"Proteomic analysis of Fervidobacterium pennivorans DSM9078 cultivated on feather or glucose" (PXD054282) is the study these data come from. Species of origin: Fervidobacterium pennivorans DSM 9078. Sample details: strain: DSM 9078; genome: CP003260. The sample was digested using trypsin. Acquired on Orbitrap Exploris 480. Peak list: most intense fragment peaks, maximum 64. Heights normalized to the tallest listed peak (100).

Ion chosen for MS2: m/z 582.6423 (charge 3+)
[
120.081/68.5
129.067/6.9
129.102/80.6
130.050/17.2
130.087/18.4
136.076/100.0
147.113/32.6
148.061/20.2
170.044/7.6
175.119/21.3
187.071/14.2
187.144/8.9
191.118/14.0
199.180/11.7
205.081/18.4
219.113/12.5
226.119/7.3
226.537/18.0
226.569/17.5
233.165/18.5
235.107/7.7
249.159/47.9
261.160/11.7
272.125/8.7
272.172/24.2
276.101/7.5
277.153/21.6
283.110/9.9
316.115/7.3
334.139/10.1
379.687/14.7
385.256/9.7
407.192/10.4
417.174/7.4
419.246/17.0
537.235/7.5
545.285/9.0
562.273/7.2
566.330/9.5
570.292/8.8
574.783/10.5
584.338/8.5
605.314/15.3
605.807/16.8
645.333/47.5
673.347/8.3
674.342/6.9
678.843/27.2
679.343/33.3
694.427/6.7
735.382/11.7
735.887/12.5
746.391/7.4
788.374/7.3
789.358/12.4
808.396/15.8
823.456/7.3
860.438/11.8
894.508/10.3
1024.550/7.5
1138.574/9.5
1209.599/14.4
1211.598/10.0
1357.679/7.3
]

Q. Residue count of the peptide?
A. 15 residues long.

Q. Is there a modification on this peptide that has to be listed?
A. No.

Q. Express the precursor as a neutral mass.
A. From (m/z − 1.00728) × 3 we get 1744.905 Da.

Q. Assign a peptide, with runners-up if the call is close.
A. YLIFADEAEKSGFKK
Match confidence: very high, 99%

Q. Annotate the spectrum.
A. 147.113 y_1 +K, 566.330 y_5, 694.427 y_6 +K, 823.456 y_7 +E, 894.508 y_8 +A, 1138.574 y_10 +DE, 1209.599 y_11 +A, 605.314 y_11²⁺, 678.843 y_12²⁺ +F, 735.382 y_13²⁺ +I, 277.153 b_2 +YL, 129.102 y_1-H2O, 130.087 y_1-NH3, 249.159 a_2, 316.115 internal ADE, 334.139 internal FAD, 120.081 immonium F, 136.076 immonium Y, 679.343 y_12²⁺ iso1, 735.887 y_13²⁺ iso1

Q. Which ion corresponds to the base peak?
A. m/z 136.076 is identified as immonium Y, representing the immonium ion of tyrosine.

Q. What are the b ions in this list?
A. b2.